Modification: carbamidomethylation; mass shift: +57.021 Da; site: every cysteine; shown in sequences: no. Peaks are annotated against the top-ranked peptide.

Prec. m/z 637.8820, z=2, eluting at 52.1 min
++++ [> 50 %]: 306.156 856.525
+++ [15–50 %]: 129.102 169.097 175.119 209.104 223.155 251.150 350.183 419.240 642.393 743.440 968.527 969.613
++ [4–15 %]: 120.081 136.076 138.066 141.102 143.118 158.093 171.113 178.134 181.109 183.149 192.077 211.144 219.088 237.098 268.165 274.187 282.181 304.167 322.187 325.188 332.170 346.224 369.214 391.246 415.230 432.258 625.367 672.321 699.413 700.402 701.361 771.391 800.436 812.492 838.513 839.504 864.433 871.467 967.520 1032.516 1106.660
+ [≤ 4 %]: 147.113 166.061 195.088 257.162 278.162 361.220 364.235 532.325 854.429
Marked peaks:
175.119 → y1
274.187 → y2
361.220 → y3
432.258 → y4
642.393 → y6
743.440 → y7
856.525 → y8
969.613 → y9
1106.660 → y10
169.097 → b2
306.156 → b3
419.240 → b4
532.325 → b5
158.093 → y1-NH3
257.162 → y2-NH3
415.230 → y4-NH3
625.367 → y6-NH3
838.513 → y8-H2O
839.504 → y8-NH3
141.102 → a2
278.162 → a3
391.246 → a4
181.109 → AH-CO internal
183.149 → PI-CO internal
209.104 → AH internal
211.144 → PI internal
223.155 → HI-CO internal
251.150 → HI internal
282.181 → PIA internal
322.187 → AHI internal
364.235 → HIL internal
369.214 → PIAS internal
Top candidate: PAHILTPIASVR
Conf.: 0.99
Formula: C58H99N17O15
Precursor mass error: -0.9 ppm
Explained intensity: 71%
Bonds covered: 9 of 11
Protein match: NADP-dependent malic enzyme (maeB, B4EY66)
Position in protein: 730-741
Protein's organism: Proteus mirabilis
Measured neutral mass: 1273.749 Da

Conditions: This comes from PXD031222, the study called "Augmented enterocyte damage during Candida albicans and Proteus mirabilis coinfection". The study covers Candida albicans and Proteus mirabilis HI4320. Sample details: strain: HI4320; medium: KBM cell culture medium; treatment: none (unconditioned medium); time: 5 h. Protein digestion was performed with trypsin. Recorded on Q Exactive HF.